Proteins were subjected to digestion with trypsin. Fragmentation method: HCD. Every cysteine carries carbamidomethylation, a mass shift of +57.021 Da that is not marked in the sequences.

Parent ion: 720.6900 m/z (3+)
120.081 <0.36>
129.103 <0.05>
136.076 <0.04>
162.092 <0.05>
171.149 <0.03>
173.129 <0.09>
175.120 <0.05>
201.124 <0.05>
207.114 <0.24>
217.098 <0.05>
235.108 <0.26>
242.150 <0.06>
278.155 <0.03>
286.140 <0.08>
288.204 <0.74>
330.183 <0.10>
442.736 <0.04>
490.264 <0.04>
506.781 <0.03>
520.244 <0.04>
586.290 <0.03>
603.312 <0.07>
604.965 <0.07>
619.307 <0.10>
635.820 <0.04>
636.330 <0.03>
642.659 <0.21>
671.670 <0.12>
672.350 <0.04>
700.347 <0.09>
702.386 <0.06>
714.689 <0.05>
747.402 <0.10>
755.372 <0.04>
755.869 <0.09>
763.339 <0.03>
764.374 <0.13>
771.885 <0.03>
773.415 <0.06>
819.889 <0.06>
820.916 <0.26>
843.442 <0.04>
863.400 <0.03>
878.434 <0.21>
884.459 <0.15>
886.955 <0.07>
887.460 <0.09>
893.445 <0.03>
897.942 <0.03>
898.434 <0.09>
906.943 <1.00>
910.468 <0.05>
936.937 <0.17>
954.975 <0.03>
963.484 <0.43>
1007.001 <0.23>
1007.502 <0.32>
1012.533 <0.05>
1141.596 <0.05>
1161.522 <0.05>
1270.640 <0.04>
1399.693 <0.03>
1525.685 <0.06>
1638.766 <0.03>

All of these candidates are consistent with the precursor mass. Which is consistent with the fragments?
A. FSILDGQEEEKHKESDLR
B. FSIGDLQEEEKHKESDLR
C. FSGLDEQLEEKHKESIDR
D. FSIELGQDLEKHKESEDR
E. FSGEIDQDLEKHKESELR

Answer: B

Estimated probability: 0.99
Assigned peaks: 906.943 = y(15) 2+, 288.204 = y(2), 963.484 = y(16) 2+, 120.081 = F immonium, 1007.502 = y(17) 2+ isotope, 820.916 = y(13) 2+, 235.108 = b(2), 207.114 = a(2), 1007.001 = y(17) 2+, 642.659 = y(16) 3+, 878.434 = y(14) 2+, 936.937 = b(16) 2+, 884.459 = y(7), 764.374 = y(12) 2+, 671.670 = y(17) 3+, 747.402 = y(6), 330.183 = b(3)-H2O, 619.307 = y(5), 173.129 = int SI-CO, 700.347 = y(11) 2+, 755.869 = y(12)-NH3 2+, 898.434 = y(15)-NH3 2+, 286.140 = int IGD, 604.965 = y(15) 3+, 242.150 = int LQ, 175.120 = y(1), 217.098 = b(2)-H2O, 714.689 = p-H2O 3+, 1141.596 = y(9), 201.124 = int SI, 755.372 = y(12)-H2O 2+, 442.736 = y(7) 2+, 635.820 = y(10) 2+, 490.264 = y(4), 520.244 = b(5), 1270.640 = y(10), 897.942 = y(15)-H2O 2+, 954.975 = y(16)-NH3 2+, 506.781 = y(8) 2+, 1399.693 = y(11)